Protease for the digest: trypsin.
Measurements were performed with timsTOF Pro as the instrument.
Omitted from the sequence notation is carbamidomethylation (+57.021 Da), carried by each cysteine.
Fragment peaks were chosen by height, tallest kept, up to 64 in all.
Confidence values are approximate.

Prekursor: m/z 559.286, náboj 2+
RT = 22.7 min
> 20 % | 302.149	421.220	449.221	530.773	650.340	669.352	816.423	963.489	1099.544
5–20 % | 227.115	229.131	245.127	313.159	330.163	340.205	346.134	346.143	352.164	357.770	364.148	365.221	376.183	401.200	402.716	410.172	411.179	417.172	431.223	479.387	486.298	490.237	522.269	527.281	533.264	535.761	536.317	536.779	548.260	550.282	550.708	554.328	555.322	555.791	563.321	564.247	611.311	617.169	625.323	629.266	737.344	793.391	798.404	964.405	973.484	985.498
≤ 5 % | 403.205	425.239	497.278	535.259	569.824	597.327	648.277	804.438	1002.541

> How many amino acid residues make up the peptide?
It contains 10 residues.

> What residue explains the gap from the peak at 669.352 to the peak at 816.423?
It works out to 147.071, which fits phenylalanine (F) (residue mass 147.068).

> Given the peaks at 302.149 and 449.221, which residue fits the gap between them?
The match is phenylalanine (F): gap 147.072, residue mass 147.068.

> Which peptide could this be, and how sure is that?
- GPFFDTLLAH - secure

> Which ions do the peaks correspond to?
227.115 y2
245.127 int PF
302.149 b3
330.163 int DTL
364.148 int FDT
410.172 int FFD
421.220 a4
449.221 b4
530.773 y9 2+
536.317 y5-H2O
550.282 precursor-H2O 2+
554.328 y5
564.247 b5
669.352 y6
798.404 y7-H2O
816.423 y7
963.489 y8

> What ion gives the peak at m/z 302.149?
The peak at m/z 302.149 is assigned to b3, which represents the first 3 residues (GPF), charge 1+.

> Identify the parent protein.
DNA polymerase I (polA, B2UNN5), residues 453 to 462.

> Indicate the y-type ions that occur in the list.
y2, y5, y6, y7, y8 and y9.